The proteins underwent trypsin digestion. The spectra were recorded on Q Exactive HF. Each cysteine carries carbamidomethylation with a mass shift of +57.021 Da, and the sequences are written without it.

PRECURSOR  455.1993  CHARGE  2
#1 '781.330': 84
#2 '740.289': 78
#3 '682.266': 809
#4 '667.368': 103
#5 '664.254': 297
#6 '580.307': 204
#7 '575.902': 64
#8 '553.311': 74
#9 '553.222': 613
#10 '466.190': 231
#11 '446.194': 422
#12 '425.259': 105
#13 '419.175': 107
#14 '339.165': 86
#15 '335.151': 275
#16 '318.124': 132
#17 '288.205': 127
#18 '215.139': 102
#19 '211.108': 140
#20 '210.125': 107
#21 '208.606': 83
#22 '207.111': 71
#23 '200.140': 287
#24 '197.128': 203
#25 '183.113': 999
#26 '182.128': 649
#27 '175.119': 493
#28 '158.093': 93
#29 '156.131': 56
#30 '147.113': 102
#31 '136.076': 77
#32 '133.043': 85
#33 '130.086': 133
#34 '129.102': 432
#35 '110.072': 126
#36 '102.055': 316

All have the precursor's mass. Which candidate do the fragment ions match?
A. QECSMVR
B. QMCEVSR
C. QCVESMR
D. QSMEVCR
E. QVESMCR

QVESMCR, choice E.

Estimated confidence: 99%
Peak assignments:
| m/z | ion |
|---|---|
| 102.055 | Imm-E |
| 133.043 | Imm-C(cam) |
| 158.093 | y1-NH3 |
| 175.119 | y1 |
| 200.140 | a2 |
| 210.125 | b2-H2O |
| 211.108 | b2-NH3 |
| 318.124 | y2-NH3 |
| 335.151 | y2 |
| 339.165 | b3-H2O |
| 446.194 | parent-H2O^2 |
| 466.190 | y3 |
| 553.222 | y4 |
| 664.254 | y5-H2O |
| 682.266 | y5 |
| 781.330 | y6 |